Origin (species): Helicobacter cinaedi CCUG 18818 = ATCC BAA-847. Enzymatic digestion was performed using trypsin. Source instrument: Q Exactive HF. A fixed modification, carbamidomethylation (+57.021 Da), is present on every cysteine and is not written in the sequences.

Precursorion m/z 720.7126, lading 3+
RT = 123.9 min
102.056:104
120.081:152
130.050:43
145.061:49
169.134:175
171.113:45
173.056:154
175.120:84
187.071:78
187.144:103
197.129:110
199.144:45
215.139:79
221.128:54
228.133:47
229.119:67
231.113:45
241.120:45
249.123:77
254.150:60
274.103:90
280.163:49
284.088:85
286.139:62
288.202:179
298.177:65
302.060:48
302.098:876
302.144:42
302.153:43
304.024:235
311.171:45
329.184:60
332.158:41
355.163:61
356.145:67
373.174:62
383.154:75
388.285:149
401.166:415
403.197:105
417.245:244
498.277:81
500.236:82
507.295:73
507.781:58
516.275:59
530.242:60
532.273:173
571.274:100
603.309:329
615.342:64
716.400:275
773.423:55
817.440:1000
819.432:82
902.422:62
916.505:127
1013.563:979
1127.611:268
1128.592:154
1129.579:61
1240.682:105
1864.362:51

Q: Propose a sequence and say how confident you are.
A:
1) N[Deamidated]GEVVATFTLNPVTLADEIR (confidence 98%)

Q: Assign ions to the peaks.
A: 102.056 immonium E, 120.081 immonium F, 145.061 a2, 169.134 internal PV-CO, 171.113 internal VA, 173.056 b2, 175.120 y1, 187.071 internal GE, 187.144 internal TL-CO, 197.129 internal PV, 199.144 internal VV, 215.139 internal TL, 221.128 internal TF-CO, 228.133 internal LN, 229.119 internal EV, 231.113 internal TF-H2O, 249.123 internal TF, 274.103 a3, 280.163 internal PVT-H2O, 284.088 b3-H2O, 286.139 internal GEV, 288.202 y2, 298.177 internal PVT, 302.098 b3, 302.153 y5^2, 311.171 internal NPV, 329.184 internal TLN, 373.174 a4, 383.154 b4-H2O, 401.166 b4, 417.245 y3, 498.277 y9-H2O^2, 500.236 b5, 532.273 y4, 571.274 b6, 603.309 y5, 716.400 y6, 817.440 y7, 902.422 b9-H2O, 916.505 y8, 1013.563 y9, 1127.611 y10, 1240.682 y11

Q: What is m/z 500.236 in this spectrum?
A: Ion: b5. m/z: 500.236. Corresponds to the first 5 residues (NGEVV), charge 1+.

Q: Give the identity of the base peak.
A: m/z: 817.440 | Ion: y7 | Description: the last 7 residues (TLADEIR), charge 1+

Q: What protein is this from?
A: Aconitate hydratase B (acnB, A0AAI8QH17), residues 321 to 340.